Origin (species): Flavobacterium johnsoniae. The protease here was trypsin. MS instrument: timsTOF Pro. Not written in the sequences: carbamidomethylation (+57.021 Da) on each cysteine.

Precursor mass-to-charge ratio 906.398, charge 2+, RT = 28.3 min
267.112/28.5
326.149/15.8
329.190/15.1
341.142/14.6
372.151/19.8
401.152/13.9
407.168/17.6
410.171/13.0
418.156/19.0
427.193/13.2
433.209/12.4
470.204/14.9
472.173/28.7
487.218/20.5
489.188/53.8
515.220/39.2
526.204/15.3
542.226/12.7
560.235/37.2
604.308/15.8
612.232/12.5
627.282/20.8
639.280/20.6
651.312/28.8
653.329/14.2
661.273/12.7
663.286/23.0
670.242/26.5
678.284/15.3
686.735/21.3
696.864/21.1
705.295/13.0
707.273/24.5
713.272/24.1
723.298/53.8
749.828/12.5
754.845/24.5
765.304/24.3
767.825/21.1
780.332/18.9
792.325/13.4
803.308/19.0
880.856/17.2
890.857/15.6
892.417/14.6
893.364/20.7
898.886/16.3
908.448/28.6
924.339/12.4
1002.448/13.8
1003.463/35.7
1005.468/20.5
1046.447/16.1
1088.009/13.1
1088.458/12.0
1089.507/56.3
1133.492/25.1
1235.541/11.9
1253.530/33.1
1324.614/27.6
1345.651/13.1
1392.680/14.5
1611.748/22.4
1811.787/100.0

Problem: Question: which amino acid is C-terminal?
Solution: Arginine (R).

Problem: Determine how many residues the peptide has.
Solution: 17 residues.

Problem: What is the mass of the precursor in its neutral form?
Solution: 1810.781 Da, the result of (m/z minus 1.00728) times 2.

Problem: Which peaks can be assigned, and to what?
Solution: [(433.209, "y4"), (651.312, "y6 +FA"), (1002.448, "y9 +TYS"), (1089.507, "y10 +S"), (754.845, "y14++"), (418.156, "b4"), (489.188, "b5 +A"), (560.235, "b6 +A"), (723.298, "b7 +Y"), (487.218, "y5-NH3"), (1235.541, "y11-NH3"), (472.173, "b5-NH3"), (542.226, "b6-H2O"), (705.295, "b7-H2O"), (792.325, "b8-H2O"), (893.364, "b9-H2O"), (1811.787, "prec")]

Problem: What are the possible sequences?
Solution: DSTNAAYSTYSFAGSNR
Match confidence: very high, 99%
Could also be: none in contention